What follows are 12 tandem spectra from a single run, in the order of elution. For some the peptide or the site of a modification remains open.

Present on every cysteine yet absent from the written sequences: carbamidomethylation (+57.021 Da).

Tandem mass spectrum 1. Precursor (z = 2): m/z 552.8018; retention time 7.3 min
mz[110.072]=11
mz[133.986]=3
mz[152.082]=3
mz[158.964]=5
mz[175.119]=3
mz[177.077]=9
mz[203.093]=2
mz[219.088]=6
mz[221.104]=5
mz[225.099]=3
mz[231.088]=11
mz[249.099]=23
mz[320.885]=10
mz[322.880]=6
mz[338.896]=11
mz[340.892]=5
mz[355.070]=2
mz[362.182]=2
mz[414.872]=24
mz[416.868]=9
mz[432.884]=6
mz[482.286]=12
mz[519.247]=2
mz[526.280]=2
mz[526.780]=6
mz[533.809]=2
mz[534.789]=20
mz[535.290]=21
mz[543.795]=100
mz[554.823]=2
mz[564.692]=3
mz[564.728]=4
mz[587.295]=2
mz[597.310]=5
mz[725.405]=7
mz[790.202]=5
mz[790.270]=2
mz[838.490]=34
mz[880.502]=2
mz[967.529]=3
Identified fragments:
175.119,y1 +R
482.286,y4 +VHA
597.310,y5 +D
725.405,y6 +K
838.490,y7 +I
249.099,b2-H2O
362.182,b3-H2O
152.082,a1
543.795,precursor-H2O++
110.072,imm H
Sequences that fit:
#1 [+42.0106]-HSIKDVHAR (0.99)
Matched intensity: 51%
Stretches of unproven order: H1-S2, V6-A8

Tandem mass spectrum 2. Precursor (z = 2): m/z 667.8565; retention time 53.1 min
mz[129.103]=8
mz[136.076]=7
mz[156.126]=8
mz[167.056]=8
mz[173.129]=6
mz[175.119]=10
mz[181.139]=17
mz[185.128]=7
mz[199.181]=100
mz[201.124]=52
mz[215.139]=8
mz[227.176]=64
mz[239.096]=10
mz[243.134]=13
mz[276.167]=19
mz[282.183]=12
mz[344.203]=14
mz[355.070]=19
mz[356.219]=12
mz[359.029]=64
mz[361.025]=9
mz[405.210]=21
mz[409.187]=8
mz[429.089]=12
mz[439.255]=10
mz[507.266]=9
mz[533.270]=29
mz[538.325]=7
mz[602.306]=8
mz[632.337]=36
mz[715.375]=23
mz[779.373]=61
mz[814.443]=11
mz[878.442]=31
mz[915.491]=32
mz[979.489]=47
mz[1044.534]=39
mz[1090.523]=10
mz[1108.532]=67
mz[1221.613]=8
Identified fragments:
175.119,y1 +R
276.167,y2 +T
405.210,y3 +E
533.270,y4 +Q
632.337,y5 +V
779.373,y6 +M[+15.9949]
878.442,y7 +V
979.489,y8 +T
1108.532,y9 +E
1221.613,y10 +L
227.176,b2 +IL
356.219,b3 +E
715.375,y6-CH4SO
814.443,y7-CH4SO
915.491,y8-CH4SO
1044.534,y9-CH4SO
1090.523,y9-H2O
602.306,y10-H2O++
439.255,b4-H2O
538.325,b5-H2O
199.181,a2
173.129,int(TV-CO)
201.124,int(TV)
215.139,int(LE-CO)
243.134,int(LE)
Sequences that fit:
#1 ILETVM[+15.9949]VQETR (0.99)
Matched intensity: 77%
Stretches of unproven order: none

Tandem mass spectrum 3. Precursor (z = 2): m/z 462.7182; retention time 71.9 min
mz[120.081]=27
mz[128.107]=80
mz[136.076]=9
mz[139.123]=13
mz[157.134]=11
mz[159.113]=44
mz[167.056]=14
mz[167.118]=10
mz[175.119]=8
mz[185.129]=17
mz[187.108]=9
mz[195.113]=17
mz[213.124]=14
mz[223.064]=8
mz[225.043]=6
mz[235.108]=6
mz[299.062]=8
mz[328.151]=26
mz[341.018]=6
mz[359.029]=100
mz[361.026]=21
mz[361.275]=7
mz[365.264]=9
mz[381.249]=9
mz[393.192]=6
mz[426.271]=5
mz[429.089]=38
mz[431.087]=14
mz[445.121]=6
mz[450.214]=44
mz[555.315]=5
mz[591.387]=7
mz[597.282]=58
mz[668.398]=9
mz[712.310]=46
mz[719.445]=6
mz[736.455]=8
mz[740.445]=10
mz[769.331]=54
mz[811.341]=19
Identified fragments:
175.119,y1 +R
393.192,y3 +MS
450.214,y4 +G
597.282,y5 +F
712.310,y6 +D
769.331,y7 +G
213.124,b2 +[+42.0106]-IG
328.151,b3 +D
195.113,b2-H2O
128.107,a1
185.129,a2
120.081,imm F
Sequences that fit:
#1 [+42.0106]-IGDFGMSR (0.99)
Matched intensity: 49%
Stretches of unproven order: M6-S7

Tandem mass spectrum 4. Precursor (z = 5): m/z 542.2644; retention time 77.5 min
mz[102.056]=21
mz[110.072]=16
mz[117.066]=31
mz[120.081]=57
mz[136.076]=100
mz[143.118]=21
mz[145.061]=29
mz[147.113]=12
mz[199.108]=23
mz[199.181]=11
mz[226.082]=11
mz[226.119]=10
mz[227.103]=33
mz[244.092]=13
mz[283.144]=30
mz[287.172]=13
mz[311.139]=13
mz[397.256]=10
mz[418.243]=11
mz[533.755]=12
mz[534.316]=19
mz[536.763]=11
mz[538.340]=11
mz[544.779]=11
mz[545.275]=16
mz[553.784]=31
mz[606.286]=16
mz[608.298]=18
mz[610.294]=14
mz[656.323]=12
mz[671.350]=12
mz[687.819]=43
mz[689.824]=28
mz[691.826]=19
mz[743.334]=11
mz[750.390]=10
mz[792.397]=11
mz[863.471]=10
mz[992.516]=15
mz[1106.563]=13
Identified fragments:
147.113,y1 +K
397.256,y3 +HI
534.316,y4 +H
533.755,y9++
145.061,b2 +GS
750.390,b8
863.471,b9 +I
992.516,b10 +E
1106.563,b11 +N
553.784,b11++
544.779,b11-H2O++
545.275,b11-NH3++
117.066,a2
226.082,int(EN-H2O)
226.119,int(PQ)
244.092,int(EN)
283.144,int(YF-CO)
311.139,int(YF)
102.056,imm E
110.072,imm H
120.081,imm F
136.076,imm Y
Sequences that fit:
#1 GSGLQGHIIENPQYFSDACVHHIK (0.90)
Matched intensity: 61%
Stretches of unproven order: G1-S2, G3-I8, P12-F15, S16-V20, H22-I23

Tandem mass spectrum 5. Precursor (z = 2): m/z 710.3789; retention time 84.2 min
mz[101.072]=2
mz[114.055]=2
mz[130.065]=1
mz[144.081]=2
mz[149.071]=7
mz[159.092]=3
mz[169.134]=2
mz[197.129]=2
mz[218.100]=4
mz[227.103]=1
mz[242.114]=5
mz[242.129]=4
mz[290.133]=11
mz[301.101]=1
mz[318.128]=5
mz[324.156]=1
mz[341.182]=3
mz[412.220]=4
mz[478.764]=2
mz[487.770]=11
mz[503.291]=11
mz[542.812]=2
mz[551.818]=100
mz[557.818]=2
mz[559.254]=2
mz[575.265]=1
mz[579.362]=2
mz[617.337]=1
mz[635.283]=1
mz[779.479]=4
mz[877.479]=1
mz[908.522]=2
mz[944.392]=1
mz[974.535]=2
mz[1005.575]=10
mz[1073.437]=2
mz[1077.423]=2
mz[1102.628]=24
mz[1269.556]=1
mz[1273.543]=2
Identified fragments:
579.362,y4
779.479,y6 +SI
908.522,y7 +E
1005.575,y8 +P
503.291,y8++
1102.628,y9 +P
551.818,y9++
617.337,y10++ +M
318.128,b2 +WM
542.812,y9-H2O++
290.133,a2
227.103,int(PE)
324.156,int(PPE)
159.092,imm W
Sequences that fit:
#1 WMPPESILYRK (0.99)
Matched intensity: 72%
Stretches of unproven order: S6-I7, L8-K11

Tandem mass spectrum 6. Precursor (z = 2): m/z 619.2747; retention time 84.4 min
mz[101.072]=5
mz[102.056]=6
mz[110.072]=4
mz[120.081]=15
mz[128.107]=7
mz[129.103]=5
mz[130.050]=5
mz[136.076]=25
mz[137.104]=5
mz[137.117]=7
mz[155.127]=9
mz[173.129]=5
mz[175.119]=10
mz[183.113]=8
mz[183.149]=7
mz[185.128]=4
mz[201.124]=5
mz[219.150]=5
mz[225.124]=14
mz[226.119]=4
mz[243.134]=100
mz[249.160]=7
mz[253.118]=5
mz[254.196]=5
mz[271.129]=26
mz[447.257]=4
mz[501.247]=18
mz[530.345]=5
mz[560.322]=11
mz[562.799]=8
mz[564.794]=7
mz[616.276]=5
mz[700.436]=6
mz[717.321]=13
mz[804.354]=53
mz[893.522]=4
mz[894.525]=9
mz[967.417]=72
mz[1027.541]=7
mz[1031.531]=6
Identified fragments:
175.119,y1 +R
501.247,y3 +YY
616.276,y4 +D
717.321,y5 +T
804.354,y6 +S
967.417,y7 +Y
271.129,b2 +[+42.0106]-DI
253.118,b2-H2O
130.050,a1
243.134,a2
136.076,imm Y
Sequences that fit:
#1 [+42.0106]-DIYSTDYYR (0.99)
Matched intensity: 63%
Stretches of unproven order: D1-I2

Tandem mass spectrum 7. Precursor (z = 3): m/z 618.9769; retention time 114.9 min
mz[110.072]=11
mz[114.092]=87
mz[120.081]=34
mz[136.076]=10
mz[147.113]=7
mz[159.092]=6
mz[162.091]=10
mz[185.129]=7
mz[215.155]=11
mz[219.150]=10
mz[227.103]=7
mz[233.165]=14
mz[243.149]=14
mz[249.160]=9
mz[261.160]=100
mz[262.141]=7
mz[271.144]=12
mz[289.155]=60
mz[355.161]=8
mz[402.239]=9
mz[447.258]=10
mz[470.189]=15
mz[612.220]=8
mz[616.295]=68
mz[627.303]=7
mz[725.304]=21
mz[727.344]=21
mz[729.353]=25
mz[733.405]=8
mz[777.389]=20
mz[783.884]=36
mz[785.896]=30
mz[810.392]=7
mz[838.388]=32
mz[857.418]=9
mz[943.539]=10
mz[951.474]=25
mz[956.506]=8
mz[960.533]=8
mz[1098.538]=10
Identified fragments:
147.113,y1 +K
262.141,y2 +D
616.295,y5 +PEQ
956.506,y8 +NLL
627.303,y10++ +CH
727.344,y12++ +AE
783.884,y13++ +L
857.418,y14++ +F
289.155,b2 +[+42.0106]-VF
402.239,b3 +L
271.144,b2-H2O
114.092,a1
261.160,a2
185.129,int(LA)
227.103,int(PE)
355.161,int(PEQ)
470.189,int(PEQD)
110.072,imm H
120.081,imm F
Sequences that fit:
#1 [+42.0106]-VFLAECHNLLPEQDK (0.99)
Matched intensity: 63%
Stretches of unproven order: A4-E5, C6-H7, N8-L10, P11-Q13

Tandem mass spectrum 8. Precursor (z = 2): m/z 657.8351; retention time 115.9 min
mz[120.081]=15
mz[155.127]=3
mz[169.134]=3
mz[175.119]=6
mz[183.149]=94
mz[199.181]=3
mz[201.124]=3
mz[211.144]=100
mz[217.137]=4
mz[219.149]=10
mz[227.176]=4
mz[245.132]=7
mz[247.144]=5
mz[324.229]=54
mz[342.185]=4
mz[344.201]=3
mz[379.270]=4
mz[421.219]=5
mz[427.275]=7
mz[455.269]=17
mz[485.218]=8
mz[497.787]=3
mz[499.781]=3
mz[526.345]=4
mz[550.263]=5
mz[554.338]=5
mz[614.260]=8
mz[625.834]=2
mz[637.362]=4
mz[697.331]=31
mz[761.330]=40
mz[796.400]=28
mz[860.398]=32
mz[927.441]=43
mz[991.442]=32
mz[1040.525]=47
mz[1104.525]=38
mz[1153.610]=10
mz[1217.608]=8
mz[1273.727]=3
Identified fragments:
175.119,y1 +R
485.218,y3 +YM[+15.9949]
614.260,y4 +E
761.330,y5 +F
860.398,y6 +V
991.442,y7 +M
1104.525,y8 +L
1217.608,y9 +L
211.144,b2 +PL
324.229,b3 +L
455.269,b4 +M
554.338,b5 +V
421.219,y3-CH4SO
550.263,y4-CH4SO
697.331,y5-CH4SO
796.400,y6-CH4SO
927.441,y7-CH4SO
1040.525,y8-CH4SO
1153.610,y9-CH4SO
183.149,a2
427.275,a4
526.345,a5
625.834,precursor-CH4SO++
199.181,int(LL-CO)
217.137,int(LM-CO)
219.149,int(VF-CO)
227.176,int(LL)
245.132,int(LM)
247.144,int(VF)
344.201,int(LMV)
120.081,imm F
Sequences that fit:
#1 PLLMVFEYM[+15.9949]R (0.99)
Matched intensity: 96%
Stretches of unproven order: Y8-M9

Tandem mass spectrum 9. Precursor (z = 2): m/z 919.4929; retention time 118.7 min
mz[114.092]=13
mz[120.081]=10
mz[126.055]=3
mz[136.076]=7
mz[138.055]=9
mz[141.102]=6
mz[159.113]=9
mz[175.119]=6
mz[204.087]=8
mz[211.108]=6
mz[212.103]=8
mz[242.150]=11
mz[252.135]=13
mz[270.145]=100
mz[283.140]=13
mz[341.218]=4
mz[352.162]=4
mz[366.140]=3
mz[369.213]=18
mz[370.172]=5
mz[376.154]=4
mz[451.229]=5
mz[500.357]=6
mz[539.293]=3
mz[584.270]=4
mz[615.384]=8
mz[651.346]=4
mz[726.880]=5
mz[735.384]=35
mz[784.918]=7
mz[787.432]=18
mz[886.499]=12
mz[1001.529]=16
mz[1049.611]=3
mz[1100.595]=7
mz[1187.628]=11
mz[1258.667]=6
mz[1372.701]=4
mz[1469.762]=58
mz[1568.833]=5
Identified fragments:
175.119,y1 +R
500.357,y4 +VLL
615.384,y5 +D
787.432,y7 +GD
886.499,y8 +V
1001.529,y9 +D
1100.595,y10 +V
1187.628,y11 +S
1258.667,y12 +A
1372.701,y13 +N
1469.762,y14 +P
735.384,y14++
1568.833,y15 +V
784.918,y15++
270.145,b2 +[+42.0106]-VQ
369.213,b3 +V
651.346,b6 +PNA
252.135,b2-H2O
114.092,a1
242.150,a2
341.218,a3
212.103,int(PN)
283.140,int(PNA)
370.172,int(PNAS)
584.270,int(PNASVD)
Sequences that fit:
#1 [+42.0106]-VQVPNASVDVGDDVLLR (0.99)
Matched intensity: 82%
Stretches of unproven order: V1-Q2, G11-D12, V14-L16

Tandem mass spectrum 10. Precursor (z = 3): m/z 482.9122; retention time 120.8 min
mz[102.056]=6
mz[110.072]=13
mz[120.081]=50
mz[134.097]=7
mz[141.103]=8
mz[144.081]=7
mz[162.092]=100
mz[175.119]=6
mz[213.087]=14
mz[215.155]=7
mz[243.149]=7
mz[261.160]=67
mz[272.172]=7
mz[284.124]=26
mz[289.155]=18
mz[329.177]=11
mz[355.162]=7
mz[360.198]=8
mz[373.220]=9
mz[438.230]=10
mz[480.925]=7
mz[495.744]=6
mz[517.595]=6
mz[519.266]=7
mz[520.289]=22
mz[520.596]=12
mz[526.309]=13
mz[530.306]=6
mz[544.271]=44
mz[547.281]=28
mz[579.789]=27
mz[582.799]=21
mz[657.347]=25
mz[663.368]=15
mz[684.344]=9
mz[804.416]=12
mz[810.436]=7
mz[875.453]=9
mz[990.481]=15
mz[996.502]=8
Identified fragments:
175.119,y1 +R
272.172,y2 +P
373.220,y3 +T
520.289,y4 +F
657.347,y5 +H
329.177,y5++
804.416,y6 +F
875.453,y7 +A
438.230,y7++
990.481,y8 +D
495.744,y8++
544.271,y9++ +P
579.789,y10++ +A
289.155,b2 +[+42.0106]-FV
162.092,a1
261.160,a2
213.087,int(PD)
284.124,int(APD)
355.162,int(APDA)
110.072,imm H
120.081,imm F
Sequences that fit:
#1 [+42.0106]-FVAPDAFHFTPR (0.99)
Matched intensity: 73%
Stretches of unproven order: F1-V2

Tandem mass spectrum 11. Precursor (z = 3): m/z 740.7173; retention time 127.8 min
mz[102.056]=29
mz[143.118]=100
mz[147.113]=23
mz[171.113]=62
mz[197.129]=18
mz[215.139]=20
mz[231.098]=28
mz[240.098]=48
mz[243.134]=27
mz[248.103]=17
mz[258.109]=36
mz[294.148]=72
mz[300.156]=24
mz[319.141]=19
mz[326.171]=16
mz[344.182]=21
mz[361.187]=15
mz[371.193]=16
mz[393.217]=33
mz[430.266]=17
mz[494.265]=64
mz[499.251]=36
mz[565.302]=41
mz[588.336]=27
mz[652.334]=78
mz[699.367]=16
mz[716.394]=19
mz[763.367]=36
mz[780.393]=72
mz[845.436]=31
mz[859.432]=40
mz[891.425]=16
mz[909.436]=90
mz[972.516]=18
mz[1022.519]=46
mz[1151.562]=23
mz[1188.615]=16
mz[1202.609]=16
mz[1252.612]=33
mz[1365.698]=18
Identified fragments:
147.113,y1 +K
294.148,y2 +M[+15.9949]
393.217,y3 +V
494.265,y4 +T
565.302,y5 +A
652.334,y6 +S
780.393,y7 +Q
909.436,y8 +E
1022.519,y9 +L
1151.562,y10 +E
1252.612,y11 +T
1365.698,y12 +L
171.113,b2 +GL
300.156,b3 +E
499.251,b5 +QA
430.266,y4-CH4SO
588.336,y6-CH4SO
716.394,y7-CH4SO
763.367,y7-NH3
845.436,y8-CH4SO
891.425,y8-H2O
1188.615,y11-CH4SO
143.118,a2
197.129,int(LT-H2O)
215.139,int(LT)
231.098,int(TE)
240.098,int(EQ-H2O)
243.134,int(LE)
258.109,int(EQ)
326.171,int(LTE-H2O)
344.182,int(LTE)
371.193,int(LEQ)
102.056,imm E
Sequences that fit:
#1 GLEQAGWILTELEQSATVM[+15.9949]K (0.99)
Matched intensity: 90%
Stretches of unproven order: G1-L2, Q4-A5, G6-I8

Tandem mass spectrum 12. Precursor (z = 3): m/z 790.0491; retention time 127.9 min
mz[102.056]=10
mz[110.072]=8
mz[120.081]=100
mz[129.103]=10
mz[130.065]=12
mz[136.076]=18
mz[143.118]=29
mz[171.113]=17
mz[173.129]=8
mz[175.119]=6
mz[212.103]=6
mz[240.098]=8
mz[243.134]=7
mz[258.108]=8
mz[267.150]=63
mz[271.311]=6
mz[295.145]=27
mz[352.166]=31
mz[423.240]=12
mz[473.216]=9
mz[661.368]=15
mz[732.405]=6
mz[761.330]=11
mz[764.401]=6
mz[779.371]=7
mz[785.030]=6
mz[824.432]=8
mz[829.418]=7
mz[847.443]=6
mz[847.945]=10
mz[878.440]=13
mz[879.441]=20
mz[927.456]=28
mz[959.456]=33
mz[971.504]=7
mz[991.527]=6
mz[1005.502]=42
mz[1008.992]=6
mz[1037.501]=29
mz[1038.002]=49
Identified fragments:
175.119,y1 +R
761.330,y5
764.401,y12++
879.441,y14++ +TE
959.456,y15++ +C
1008.992,y16++ +V
1037.501,y17++ +G
295.145,b2 +FF
352.166,b3 +G
847.443,y14-CH4SO++
927.456,y15-CH4SO++
1005.502,y17-CH4SO++
267.150,a2
102.056,imm E
120.081,imm F
136.076,imm Y
847.945,y14-CH4SO++ M+1
1038.002,y17++ M+1
Sequences that fit:
#1 FFGVCTEGRPLLMVFEYM[+15.9949]R (0.80)
#2 FFGVCTEGRPLLM[+15.9949]VFEYMR (0.10)
The doubt is over which residue is modified.

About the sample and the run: Derived from Homo sapiens. Recorded for this sample: strain: SH-SY5Y; material: cells; genotype: tetracycline-inducible TrkA expression, induced; treatment: NGF, unstimulated control (SILAC mix); method: Q Exactive, triple SILAC labelling; extract: TrkA interactome pull-down; silac time points: 0, 5, 10 min. Digestion was done with trypsin. The peptide ions were fragmented by HCD.